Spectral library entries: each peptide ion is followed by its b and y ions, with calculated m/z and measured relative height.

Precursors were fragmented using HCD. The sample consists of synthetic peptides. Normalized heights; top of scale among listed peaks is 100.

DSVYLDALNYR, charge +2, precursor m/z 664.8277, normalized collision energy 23
175.119[3] (y(1)) | 203.066[10] (b(2)) | 302.135[41] (b(3)) | 338.182[8] (y(2)) | 432.732[1] (y(7)^2) |
452.225[22] (y(3)) | 465.198[33] (b(4)) | 514.264[17] (y(8)^2) | 563.798[12] (y(9)^2) | 565.309[20] (y(4)) |
578.282[14] (b(5)) | 607.314[1] (y(10)^2) | 636.346[27] (y(5)) | 693.309[5] (b(6)) | 751.373[100] (y(6)) |
764.346[6] (b(7)) | 864.457[81] (y(7)) | 877.430[3] (b(8)) | 991.473[1] (b(9)) | 1027.521[87] (y(8)) |
1126.589[4] (y(9)) | 1154.536[1] (b(10))

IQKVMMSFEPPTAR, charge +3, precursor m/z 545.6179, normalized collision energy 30
175.119[4] (y(1)) | 222.632[6] (y(4)^2) | 242.150[7] (b(2)) | 246.156[1] (y(2)) | 271.158[50] (y(5)^2) |
347.204[3] (y(3)) | 370.245[1] (b(3)) | 409.214[1] (y(7)^2) | 409.717[1] (b(7)^2) | 444.257[31] (y(4)) |
469.313[3] (b(4)) | 483.251[1] (b(8)^2) | 541.309[100] (y(5)) | 547.772[1] (b(9)^2) | 596.299[1] (b(10)^2) |
600.354[3] (b(5)) | 670.352[11] (y(6)) | 697.352[3] (y(12)^2) | 731.394[3] (b(6)) | 761.381[1] (y(13)^2) |
817.420[5] (y(7)) | 818.426[5] (b(7)) | 904.452[5] (y(8)) | 965.495[3] (b(8)) | 1035.493[1] (y(9)) |
1094.537[2] (b(9)) | 1166.533[1] (y(10)) | 1265.602[1] (y(11))

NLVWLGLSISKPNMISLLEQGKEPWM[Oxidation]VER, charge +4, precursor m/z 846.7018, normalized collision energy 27
175.119[11] (y(1)) | 228.134[77] (b(2)) | 327.203[100] (b(3)) | 513.282[27] (b(4)) | 626.366[12] (b(5)) |
638.311[4] (y(10)^2) | 683.388[4] (b(6)) | 702.832[6] (y(11)^2) | 759.375[7] (y(12)^2) | 796.740[5] (y(20)^3) |
834.435[13] (y(21)^3) | 859.433[9] (y(14)^2) | 863.445[14] (y(22)^3) | 901.140[5] (y(23)^3) | 920.147[56] (y(24)^3) |
957.842[29] (y(25)^3) | 981.495[12] (y(16)^2) | 1019.868[56] (y(26)^3) | 1052.891[33] (y(27)^3) | 1087.043[17] (y(18)^2) |
1147.556[6] (y(9)) | 1194.606[8] (y(20)^2)

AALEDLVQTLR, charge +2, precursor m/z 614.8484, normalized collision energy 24
143.081[26] (b(2)) | 175.119[22] (y(1)) | 256.166[48] (b(3)) | 288.203[14] (y(2)) | 385.208[22] (b(4)) |
389.251[23] (y(3)) | 500.235[22] (b(5)) | 517.309[71] (y(4)) | 543.811[55] (y(9)^2) | 613.319[28] (b(6)) |
616.378[74] (y(5)) | 712.388[10] (b(7)) | 729.462[25] (y(6)) | 844.489[100] (y(7)) | 973.531[80] (y(8)) |
1086.615[23] (y(9))

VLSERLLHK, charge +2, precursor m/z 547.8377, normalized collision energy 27
147.113[60] (y(1)) | 213.160[35] (b(2)) | 284.172[43] (y(2)) | 300.192[4] (b(3)) | 397.256[7] (y(3)) |
441.761[28] (y(7)^2) | 474.785[87] (b(8)^2) | 498.303[36] (y(8)^2) | 510.340[4] (y(4)) | 585.336[9] (b(5)) |
666.441[9] (y(5)) | 698.420[9] (b(6)) | 795.484[4] (y(6)) | 811.504[100] (b(7)) | 882.516[94] (y(7)) |
948.562[96] (b(8)) | 995.600[16] (y(8))

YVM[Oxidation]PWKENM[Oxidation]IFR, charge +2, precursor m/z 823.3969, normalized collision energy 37
175.119[40] (y(1)) | 263.139[100] (b(2)) | 322.187[15] (y(2)) | 410.174[25] (b(3)) | 435.271[11] (y(3)) |
477.247[10] (y(7)^2) | 570.287[17] (y(8)^2) | 618.813[24] (y(9)^2) | 696.350[22] (y(5)) | 825.392[33] (y(6)) |
953.487[34] (y(7)) | 1139.567[15] (y(8)) | 1236.619[28] (y(9))